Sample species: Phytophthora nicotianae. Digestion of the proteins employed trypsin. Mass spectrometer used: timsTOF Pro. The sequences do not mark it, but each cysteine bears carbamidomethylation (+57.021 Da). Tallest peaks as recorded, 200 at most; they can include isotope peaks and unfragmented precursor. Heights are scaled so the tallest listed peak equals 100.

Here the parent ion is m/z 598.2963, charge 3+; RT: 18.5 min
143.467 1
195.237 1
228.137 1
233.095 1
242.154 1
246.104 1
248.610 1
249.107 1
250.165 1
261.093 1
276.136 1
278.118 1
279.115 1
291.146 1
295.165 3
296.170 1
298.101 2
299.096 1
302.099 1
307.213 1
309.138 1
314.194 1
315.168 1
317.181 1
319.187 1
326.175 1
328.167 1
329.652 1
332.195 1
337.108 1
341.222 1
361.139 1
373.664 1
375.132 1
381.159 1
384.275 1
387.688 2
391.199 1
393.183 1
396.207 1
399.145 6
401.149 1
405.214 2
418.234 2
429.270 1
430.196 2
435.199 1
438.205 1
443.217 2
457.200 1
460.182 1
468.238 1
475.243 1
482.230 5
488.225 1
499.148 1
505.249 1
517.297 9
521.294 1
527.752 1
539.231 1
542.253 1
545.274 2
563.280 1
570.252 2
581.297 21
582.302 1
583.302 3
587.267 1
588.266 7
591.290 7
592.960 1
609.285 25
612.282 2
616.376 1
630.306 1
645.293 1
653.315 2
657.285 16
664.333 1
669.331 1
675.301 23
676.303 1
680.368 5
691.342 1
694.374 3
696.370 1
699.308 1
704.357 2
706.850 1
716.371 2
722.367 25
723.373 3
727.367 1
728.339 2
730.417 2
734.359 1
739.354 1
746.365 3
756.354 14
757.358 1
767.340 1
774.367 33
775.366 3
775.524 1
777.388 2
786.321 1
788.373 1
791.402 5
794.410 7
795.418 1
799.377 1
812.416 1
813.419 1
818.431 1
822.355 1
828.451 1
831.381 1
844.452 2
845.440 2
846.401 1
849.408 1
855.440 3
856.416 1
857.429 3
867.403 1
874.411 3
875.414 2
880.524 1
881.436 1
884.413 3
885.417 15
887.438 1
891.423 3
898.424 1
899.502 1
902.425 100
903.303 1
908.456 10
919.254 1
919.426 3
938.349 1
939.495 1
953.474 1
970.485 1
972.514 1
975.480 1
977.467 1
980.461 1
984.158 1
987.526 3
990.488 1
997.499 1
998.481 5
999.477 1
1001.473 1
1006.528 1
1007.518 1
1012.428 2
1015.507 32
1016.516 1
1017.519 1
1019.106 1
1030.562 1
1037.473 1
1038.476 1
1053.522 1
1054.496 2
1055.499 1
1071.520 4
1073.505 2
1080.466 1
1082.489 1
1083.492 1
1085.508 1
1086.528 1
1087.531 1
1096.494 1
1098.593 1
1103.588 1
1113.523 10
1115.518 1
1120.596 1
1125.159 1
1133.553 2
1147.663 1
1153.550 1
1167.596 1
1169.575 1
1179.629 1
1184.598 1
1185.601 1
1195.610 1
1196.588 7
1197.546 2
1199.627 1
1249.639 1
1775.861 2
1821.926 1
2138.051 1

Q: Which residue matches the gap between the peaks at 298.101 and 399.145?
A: The gap equals 101.044 and corresponds to threonine (T), which has a residue mass of 101.048.

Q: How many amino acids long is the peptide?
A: It contains 15 residues.

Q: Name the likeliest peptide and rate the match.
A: HCTPIIYNNVVTSM[Oxidation]K
Reliability: high, 99%
Close rivals: -

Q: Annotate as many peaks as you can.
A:
- 298.101: b2
- 317.181: y3-CH4SO
- 391.199: int(IYN)
- 399.145: b3
- 418.234: y4-CH4SO
- 443.217: b7++
- 482.230: y4
- 517.297: y5-CH4SO
- 527.752: y9-NH3++
- 563.280: y5-H2O
- 581.297: y5
- 582.302: y5 M+1
- 609.285: b5
- 680.368: y6
- 694.374: a6
- 704.357: b6-H2O
- 706.850: b12++
- 722.367: b6
- 723.373: b6 M+1
- 730.417: y7-CH4SO
- 777.388: y7-NH3
- 794.410: y7
- 795.418: y7 M+1
- 844.452: y8-CH4SO
- 891.423: y8-NH3
- 908.456: y8
- 1007.518: y9-CH4SO
- 1053.522: y9-H2O
- 1054.496: y9-NH3
- 1055.499: y9-NH3 M+1
- 1071.520: y9
- 1096.494: b9-NH3
- 1113.523: b9
- 1184.598: y10
- 1185.601: y10 M+1

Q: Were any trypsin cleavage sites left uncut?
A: Zero missed sites.

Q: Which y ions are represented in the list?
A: y4, y5, y6, y7, y8, y9 and y10.

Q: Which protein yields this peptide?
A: G-protein alpha subunit 1 (AM587_10017707, A0A0W8AZ82), residues 71 to 85 (other genes whose proteins hold it: 3).

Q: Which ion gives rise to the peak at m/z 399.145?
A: The ion observed at m/z 399.145 is b3. It represents the first 3 residues (HCT), charge 1+.